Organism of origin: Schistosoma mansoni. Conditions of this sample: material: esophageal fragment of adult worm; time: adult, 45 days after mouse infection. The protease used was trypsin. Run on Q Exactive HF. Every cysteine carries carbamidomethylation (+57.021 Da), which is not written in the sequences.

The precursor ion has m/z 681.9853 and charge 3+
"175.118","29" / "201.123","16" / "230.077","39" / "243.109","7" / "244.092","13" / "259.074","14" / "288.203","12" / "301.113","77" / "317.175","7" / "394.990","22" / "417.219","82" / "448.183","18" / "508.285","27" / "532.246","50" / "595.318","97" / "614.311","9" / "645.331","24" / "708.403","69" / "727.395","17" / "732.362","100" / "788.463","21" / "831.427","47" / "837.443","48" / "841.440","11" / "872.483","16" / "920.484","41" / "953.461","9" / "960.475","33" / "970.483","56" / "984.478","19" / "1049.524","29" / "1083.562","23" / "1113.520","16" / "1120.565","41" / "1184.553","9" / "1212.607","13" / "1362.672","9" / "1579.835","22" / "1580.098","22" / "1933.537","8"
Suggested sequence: NDAFVAGGGAAEM[+15.9949]ELSGYLR (99%)
Modified residues: oxidation on M13
Chemical formula: C87H134N24O31S
Monoisotopic mass: 2042.9368 Da
Cleavages seen: 12 of 19
Annotation: y1 at 175.118, b2 at 230.077, int(AGGG) at 243.109, y2 at 288.203, b3 at 301.113, b4 at 448.183, y4 at 508.285, y5 at 595.318, y6 at 708.403, y7 at 837.443, y8-CH4SO at 920.484, y8 at 984.478, y9-CH4SO at 1049.524, y9 at 1113.520, y10-CH4SO at 1120.565, y10 at 1184.553
Probable second peptide in the scan: KLEQDINELEVSLDGANR/3 at m/z 681.68, with y4 at 417.219, y5 at 532.246, b5 at 614.311, y6 at 645.331, b6 at 727.395, y7 at 732.362, y8 at 831.427, b7 at 841.440, y9 at 960.475, b8 at 970.483, b9 at 1083.562, b10 at 1212.607